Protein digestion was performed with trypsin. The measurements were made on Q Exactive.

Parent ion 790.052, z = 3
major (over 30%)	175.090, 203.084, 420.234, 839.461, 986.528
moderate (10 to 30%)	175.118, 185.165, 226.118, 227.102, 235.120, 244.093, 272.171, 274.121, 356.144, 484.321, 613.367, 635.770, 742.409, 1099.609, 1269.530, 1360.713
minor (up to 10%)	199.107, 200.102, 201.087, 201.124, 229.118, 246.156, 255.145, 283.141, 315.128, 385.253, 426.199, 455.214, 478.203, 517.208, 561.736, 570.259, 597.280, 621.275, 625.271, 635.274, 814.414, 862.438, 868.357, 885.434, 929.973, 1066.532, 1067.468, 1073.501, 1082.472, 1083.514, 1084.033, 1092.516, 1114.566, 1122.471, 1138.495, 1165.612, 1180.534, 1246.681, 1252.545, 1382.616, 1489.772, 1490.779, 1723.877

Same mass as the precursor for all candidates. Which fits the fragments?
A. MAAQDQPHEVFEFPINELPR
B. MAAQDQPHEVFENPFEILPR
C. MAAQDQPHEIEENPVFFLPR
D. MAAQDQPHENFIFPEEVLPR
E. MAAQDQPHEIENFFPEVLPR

D, which is MAAQDQPHENFIFPEEVLPR.

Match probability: 99%
Annotated peaks: {"175.12": "y1", "272.17": "y2", "385.25": "y3", "484.32": "y4", "613.37": "y5", "742.41": "y6", "839.46": "y7", "420.23": "y7 2+", "986.53": "y8", "1099.61": "y9", "1246.68": "y10", "1360.71": "y11", "1489.77": "y12", "1723.88": "y14", "862.44": "y14 2+", "203.08": "b2", "274.12": "b3", "517.21": "b5", "1122.47": "b10", "561.74": "b10 2+", "1269.53": "b11", "635.27": "b11 2+", "1382.62": "b12", "255.15": "y2-NH3", "175.09": "a2", "199.11": "internal-PE-CO", "200.10": "internal-AQ", "201.12": "internal-EV-CO", "226.12": "internal-QP", "227.10": "internal-PE", "229.12": "internal-EV", "235.12": "internal-PH", "244.09": "internal-QD", "315.13": "internal-AQD", "356.14": "internal-PEE", "455.21": "internal-PEEV", "478.20": "internal-DQPH", "625.27": "internal-PHENF", "635.77": "b11 2+ isotope", "1490.78": "y12 isotope"}